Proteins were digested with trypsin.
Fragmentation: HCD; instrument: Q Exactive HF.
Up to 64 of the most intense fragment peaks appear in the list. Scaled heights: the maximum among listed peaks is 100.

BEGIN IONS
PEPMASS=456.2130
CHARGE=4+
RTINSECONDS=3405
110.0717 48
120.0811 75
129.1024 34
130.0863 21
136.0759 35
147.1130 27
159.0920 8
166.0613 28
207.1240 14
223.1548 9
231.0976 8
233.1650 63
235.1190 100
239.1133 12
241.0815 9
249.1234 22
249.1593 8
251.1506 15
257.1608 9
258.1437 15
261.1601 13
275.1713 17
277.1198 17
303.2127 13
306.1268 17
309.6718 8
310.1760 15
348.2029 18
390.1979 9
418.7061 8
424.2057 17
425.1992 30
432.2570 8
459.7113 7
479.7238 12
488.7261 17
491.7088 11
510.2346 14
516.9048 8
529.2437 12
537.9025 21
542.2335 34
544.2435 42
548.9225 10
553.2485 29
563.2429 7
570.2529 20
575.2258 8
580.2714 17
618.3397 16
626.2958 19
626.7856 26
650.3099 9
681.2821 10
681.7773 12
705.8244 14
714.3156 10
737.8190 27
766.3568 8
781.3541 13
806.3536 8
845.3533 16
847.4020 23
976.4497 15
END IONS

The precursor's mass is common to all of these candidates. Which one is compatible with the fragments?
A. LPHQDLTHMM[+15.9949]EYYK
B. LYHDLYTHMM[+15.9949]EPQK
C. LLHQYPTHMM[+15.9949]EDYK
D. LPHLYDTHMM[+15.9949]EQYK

LPHLYDTHMM[+15.9949]EQYK, candidate D. Count of matched b and y ions: 7 for A, 4 for B, 4 for C and 12 for D.

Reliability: 95%
Marked peaks: 110.0717 H immonium | 136.0759 Y immonium | 542.2335 y8^2+ | 129.1024 y1-18 | 737.8190 y11^2+ | 147.1130 y1 | 130.0863 y1-17 | 537.9025 y12^3+ | 570.2529 y13^3+ | 626.2958 int(PHLYD) | 348.2029 b3 | 845.3533 y6 | 310.1760 y2 | 510.2346 y8-64^2+ | 705.8244 y11-64^2+ | 781.3541 y6-64 | 529.2437 int(HLYD) | 681.7773 y10^2+ isotope | 491.7088 y7^2+ | 714.3156 y5 | 681.2821 y10^2+ | 650.3099 y5-64 | 806.3536 y12^2+ | 459.7113 y7-64^2+